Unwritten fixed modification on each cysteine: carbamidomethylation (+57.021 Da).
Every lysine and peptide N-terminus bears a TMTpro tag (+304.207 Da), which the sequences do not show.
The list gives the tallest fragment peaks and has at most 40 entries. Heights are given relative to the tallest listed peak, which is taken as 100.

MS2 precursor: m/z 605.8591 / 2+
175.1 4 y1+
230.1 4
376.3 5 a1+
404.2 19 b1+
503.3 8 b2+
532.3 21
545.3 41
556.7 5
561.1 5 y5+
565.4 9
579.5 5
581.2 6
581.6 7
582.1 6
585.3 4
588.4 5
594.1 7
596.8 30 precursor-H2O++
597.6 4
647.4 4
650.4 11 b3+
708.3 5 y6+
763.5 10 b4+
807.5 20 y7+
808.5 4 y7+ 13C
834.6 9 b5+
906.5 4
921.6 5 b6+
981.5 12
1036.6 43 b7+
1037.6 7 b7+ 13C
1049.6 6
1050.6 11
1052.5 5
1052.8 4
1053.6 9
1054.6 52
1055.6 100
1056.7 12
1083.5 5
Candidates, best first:
1) VVFLASDR	very high
Mods: only the fixed ones; Chemical formula: C49[13C]7H92N12[15N]2O15; Monoisotopic mass: 1209.7042 Da; Precursor mass error: -0.5 ppm; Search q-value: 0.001; Neutral mass: 1209.704 Da

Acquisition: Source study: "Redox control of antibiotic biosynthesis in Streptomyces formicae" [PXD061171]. The sample is from Streptomyces formicae. Conditions of this sample: material: whole-cell biomass; medium: SFM agar; time: 5 days growth. The protein sample was treated with trypsin for digestion. Fragmentation by CID; spectra measured on Orbitrap Eclipse. Low-resolution MS/MS; allow 0.5 m/z on fragment masses.